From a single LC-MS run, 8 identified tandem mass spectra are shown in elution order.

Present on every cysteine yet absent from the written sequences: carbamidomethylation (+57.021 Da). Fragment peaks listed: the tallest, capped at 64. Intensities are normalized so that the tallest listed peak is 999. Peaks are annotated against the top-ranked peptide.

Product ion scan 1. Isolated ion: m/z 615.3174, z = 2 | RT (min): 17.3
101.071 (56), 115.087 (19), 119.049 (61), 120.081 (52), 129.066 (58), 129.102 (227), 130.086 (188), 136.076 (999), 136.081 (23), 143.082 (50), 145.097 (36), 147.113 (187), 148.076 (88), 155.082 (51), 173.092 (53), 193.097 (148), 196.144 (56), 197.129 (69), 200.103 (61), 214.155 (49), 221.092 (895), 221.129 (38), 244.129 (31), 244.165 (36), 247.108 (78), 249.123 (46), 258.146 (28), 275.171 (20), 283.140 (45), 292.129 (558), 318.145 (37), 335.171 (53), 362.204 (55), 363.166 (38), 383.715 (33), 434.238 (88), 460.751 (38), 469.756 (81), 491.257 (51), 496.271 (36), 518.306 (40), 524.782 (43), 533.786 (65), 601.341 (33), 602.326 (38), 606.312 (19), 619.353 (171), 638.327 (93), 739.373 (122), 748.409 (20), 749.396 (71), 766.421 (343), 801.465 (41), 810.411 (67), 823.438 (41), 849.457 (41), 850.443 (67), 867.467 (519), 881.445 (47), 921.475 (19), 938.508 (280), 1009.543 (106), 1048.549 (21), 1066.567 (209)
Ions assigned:
  147.113 y1
  275.171 y2
  362.204 y3
  518.306 y4
  619.353 y5
  766.421 y6
  383.715 y6++
  867.467 y7
  434.238 y7++
  938.508 y8
  469.756 y8++
  1009.543 y9
  1066.567 y10
  533.786 y10++
  221.092 b2
  292.129 b3
  363.166 b4
  129.102 y1-H2O
  130.086 y1-NH3
  258.146 y2-NH3
  601.341 y5-H2O
  602.326 y5-NH3
  748.409 y6-H2O
  749.396 y6-NH3
  849.457 y7-H2O
  850.443 y7-NH3
  921.475 y8-NH3
  460.751 y8-H2O++
  496.271 y9-H2O++
  1048.549 y10-H2O
  524.782 y10-H2O++
  193.097 a2
  335.171 a4
  606.312 precursor-H2O++
  115.087 internal AA-CO
  129.066 internal GA
  143.082 internal AA
  145.097 internal AT-CO
  155.082 internal AT-H2O
  173.092 internal AT
  200.103 internal GAA
  221.129 internal TF-CO
  244.129 internal AAT
  249.123 internal TF
  101.071 Imm-Q
  120.081 Imm-F
  136.076 Imm-Y
Candidate sequences:
#1 YGAATFTRSQK, probability 0.99

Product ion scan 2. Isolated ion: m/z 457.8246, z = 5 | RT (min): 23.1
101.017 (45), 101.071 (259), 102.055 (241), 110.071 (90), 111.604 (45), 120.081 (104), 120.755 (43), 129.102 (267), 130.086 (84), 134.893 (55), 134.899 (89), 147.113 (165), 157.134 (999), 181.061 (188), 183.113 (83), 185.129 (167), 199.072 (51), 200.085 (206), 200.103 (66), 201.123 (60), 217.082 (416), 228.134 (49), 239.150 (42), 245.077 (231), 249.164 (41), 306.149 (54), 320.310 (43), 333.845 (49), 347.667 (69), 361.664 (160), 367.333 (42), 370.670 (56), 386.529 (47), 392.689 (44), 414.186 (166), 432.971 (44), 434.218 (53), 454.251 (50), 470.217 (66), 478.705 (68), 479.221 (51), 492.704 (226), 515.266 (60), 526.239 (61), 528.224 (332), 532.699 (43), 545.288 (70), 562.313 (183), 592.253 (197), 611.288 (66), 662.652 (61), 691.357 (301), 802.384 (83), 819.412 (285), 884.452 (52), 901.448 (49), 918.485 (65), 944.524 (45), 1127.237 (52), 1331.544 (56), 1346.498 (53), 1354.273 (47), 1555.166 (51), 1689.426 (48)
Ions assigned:
  147.113 y1
  562.313 y4
  691.357 y5
  819.412 y6
  918.485 y7
  662.652 y16+++
  185.129 b2
  129.102 y1-H2O
  130.086 y1-NH3
  545.288 y4-NH3
  802.384 y6-NH3
  901.448 y7-NH3
  515.266 y8-NH3++
  611.288 b11-H2O++
  157.134 a2
  101.071 Imm-Q
  102.055 Imm-E
  110.071 Imm-H
Candidate sequences:
#1 ALDEETRSHEAQVQEMRQK, probability 0.90

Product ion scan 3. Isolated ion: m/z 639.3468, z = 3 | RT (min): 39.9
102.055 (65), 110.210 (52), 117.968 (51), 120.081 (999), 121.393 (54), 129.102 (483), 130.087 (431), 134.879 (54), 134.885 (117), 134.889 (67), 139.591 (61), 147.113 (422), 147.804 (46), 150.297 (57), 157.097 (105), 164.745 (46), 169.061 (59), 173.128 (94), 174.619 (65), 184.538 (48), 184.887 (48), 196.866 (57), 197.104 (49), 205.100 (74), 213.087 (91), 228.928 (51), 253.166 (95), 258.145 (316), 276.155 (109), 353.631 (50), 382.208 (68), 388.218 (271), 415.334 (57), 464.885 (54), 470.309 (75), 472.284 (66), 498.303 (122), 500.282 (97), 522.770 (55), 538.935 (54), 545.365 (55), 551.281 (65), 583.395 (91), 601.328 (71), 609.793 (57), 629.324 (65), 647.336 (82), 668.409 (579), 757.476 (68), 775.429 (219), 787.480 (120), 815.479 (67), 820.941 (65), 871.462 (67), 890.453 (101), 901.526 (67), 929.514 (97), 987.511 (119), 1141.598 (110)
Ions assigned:
  147.113 y1
  276.155 y2
  775.429 y6
  388.218 y6++
  890.453 y7
  987.511 y8
  522.770 y9++
  551.281 y10++
  498.303 b4
  668.409 b6
  815.479 b7
  929.514 b9
  1141.598 b11
  820.941 b15++
  129.102 y1-H2O
  130.087 y1-NH3
  258.145 y2-H2O
  253.166 b2-NH3
  382.208 b3-NH3
  470.309 a4
  787.480 a7
  901.526 a9
  213.087 internal PD
  500.282 internal TRLE
  102.055 Imm-E
  120.081 Imm-F
Candidate sequences:
#1 IREVLGFGGPDTRLEEK, probability 0.99

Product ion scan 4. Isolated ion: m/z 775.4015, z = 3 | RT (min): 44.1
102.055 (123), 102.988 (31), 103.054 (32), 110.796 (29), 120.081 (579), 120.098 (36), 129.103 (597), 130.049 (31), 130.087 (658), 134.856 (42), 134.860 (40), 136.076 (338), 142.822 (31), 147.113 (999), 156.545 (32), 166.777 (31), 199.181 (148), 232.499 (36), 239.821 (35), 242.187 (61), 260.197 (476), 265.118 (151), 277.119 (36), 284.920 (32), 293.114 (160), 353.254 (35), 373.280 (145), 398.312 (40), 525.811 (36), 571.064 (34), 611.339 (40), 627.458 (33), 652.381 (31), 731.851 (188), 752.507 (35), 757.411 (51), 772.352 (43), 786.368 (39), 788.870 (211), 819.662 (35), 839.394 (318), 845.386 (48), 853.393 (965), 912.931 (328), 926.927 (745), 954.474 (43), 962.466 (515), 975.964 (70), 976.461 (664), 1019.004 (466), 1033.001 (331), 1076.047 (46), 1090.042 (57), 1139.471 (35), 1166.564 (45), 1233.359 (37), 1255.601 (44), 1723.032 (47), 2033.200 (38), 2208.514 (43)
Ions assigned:
  147.113 y1
  260.197 y2
  373.280 y3
  293.114 b2
  731.851 b12++
  788.870 b13++
  853.393 b14++
  926.927 b15++
  976.461 b16++
  1033.001 b17++
  129.103 y1-H2O
  130.087 y1-NH3
  242.187 y2-H2O
  265.118 a2
  277.119 internal EF
  102.055 Imm-E
  120.081 Imm-F
  136.076 Imm-Y
Candidate sequences:
#1 YEEEINRRTAAENEFVLLK, probability 0.90

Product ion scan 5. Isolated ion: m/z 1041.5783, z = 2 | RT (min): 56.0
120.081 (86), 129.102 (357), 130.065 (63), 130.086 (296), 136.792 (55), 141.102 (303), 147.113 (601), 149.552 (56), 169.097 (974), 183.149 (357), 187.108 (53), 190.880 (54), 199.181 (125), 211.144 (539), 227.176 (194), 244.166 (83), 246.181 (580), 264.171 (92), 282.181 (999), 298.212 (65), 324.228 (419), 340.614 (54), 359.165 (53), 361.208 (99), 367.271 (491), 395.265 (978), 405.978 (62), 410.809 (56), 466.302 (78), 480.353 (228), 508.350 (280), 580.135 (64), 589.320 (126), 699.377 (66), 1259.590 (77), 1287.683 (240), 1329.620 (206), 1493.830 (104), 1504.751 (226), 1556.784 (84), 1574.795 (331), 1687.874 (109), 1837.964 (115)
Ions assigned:
  147.113 y1
  246.181 y2
  361.208 y3
  589.320 y5
  1287.683 y12
  1574.795 y15
  1687.874 y16
  169.097 b2
  282.181 b3
  395.265 b4
  508.350 b5
  1493.830 b15
  129.102 y1-H2O
  130.086 y1-NH3
  1556.784 y15-H2O
  264.171 b3-H2O
  141.102 a2
  367.271 a4
  480.353 a5
  183.149 internal PI-CO
  199.181 internal IL-CO
  211.144 internal PI
  227.176 internal IL
  298.212 internal LIA
  324.228 internal PIL
Candidate sequences:
#1 APILIATDVASRGLDVEDVK, probability 0.90

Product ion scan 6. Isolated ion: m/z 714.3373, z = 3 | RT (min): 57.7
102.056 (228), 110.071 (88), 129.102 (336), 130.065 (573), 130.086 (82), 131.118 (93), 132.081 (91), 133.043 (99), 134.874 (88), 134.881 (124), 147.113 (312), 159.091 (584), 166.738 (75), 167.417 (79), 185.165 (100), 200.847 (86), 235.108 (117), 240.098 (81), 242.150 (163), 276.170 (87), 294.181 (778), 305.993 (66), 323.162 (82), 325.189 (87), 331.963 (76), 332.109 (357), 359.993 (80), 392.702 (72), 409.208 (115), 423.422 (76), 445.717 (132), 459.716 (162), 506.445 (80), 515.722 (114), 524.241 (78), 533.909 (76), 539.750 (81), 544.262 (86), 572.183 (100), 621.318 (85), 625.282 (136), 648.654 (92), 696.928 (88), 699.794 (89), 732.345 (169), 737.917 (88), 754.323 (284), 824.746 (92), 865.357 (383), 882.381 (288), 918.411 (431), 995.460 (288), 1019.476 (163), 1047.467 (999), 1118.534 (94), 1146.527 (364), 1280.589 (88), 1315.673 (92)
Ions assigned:
  147.113 y1
  294.181 y2
  409.208 y3
  625.282 y5
  754.323 y6
  882.381 y7
  995.460 y8
  544.262 b4
  732.345 b6
  459.716 b7++
  1047.467 b8
  524.241 b8++
  1146.527 b9
  129.102 y1-H2O
  130.086 y1-NH3
  276.170 y2-H2O
  865.357 y7-NH3
  515.722 b8-NH3++
  133.043 a1
  1019.476 a8
  1118.534 a9
  242.150 internal IQ
  332.109 internal SED
  102.056 Imm-E
  159.091 Imm-W
Candidate sequences:
#1 CNLRSTWEVIQESEDFK, probability 0.99

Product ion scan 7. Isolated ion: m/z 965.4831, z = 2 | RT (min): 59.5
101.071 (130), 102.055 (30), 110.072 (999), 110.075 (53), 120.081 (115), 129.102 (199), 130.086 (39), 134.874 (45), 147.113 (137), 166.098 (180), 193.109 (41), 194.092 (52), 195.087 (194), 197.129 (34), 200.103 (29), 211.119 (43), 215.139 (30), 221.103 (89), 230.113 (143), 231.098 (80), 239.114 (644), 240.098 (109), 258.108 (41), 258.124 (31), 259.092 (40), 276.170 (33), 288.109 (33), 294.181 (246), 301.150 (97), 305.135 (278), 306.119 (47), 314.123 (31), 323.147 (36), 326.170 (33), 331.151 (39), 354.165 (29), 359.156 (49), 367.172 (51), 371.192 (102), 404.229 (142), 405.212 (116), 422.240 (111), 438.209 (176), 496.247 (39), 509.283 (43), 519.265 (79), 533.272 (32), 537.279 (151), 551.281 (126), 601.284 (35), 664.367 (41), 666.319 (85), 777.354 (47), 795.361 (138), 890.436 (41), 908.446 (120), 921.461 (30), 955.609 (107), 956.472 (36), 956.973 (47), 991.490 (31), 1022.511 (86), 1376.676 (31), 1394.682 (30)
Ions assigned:
  147.113 y1
  294.181 y2
  422.240 y3
  551.281 y4
  664.367 y5
  921.461 y7
  1022.511 y8
  239.114 b2
  367.172 b3
  438.209 b4
  537.279 b5
  666.319 b6
  795.361 b7
  908.446 b8
  129.102 y1-H2O
  130.086 y1-NH3
  276.170 y2-H2O
  404.229 y3-H2O
  405.212 y3-NH3
  533.272 y4-H2O
  221.103 b2-H2O
  519.265 b5-H2O
  777.354 b7-H2O
  890.436 b8-H2O
  991.490 b9-H2O
  496.247 b9-H2O++
  211.119 a2
  509.283 a5
  956.472 precursor-H2O++
  956.973 precursor-NH3++
  197.129 internal LT-H2O
  200.103 internal QA
  215.139 internal LT
  230.113 internal TQ
  231.098 internal TE
  240.098 internal EQ-H2O
  258.108 internal EQ
  259.092 internal EE
  301.150 internal TQA
  359.156 internal TEQ
  371.192 internal EQL
  101.071 Imm-Q
  102.055 Imm-E
  110.072 Imm-H
  120.081 Imm-F
Candidate sequences:
#1 HTQAVEELTEQLEQFK, probability 0.99

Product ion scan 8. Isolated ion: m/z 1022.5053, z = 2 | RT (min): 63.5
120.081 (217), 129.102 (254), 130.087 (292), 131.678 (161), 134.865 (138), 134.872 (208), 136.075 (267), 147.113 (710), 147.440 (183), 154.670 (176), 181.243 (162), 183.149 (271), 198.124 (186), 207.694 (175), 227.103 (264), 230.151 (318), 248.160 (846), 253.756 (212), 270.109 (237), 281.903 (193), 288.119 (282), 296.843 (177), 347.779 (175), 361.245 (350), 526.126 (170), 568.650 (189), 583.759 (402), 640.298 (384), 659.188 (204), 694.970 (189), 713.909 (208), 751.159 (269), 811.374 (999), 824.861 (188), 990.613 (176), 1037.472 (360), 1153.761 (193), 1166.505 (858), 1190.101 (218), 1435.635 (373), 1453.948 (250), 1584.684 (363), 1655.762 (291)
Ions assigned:
  147.113 y1
  248.160 y2
  361.245 y3
  811.374 b7
  1037.472 b9
  1166.505 b10
  583.759 b10++
  640.298 b11++
  129.102 y1-H2O
  130.087 y1-NH3
  230.151 y2-H2O
  1435.635 b13-H2O
  227.103 internal PE
  120.081 Imm-F
Candidate sequences:
#1 GESRSFFPEEISSMVLTK, probability 0.90

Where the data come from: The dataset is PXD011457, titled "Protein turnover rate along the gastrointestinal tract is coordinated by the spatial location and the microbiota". The sample derives from Mus musculus. Experimental condition: treatment: germ-free. The enzyme used for digestion was trypsin. Which fragmentation method? HCD.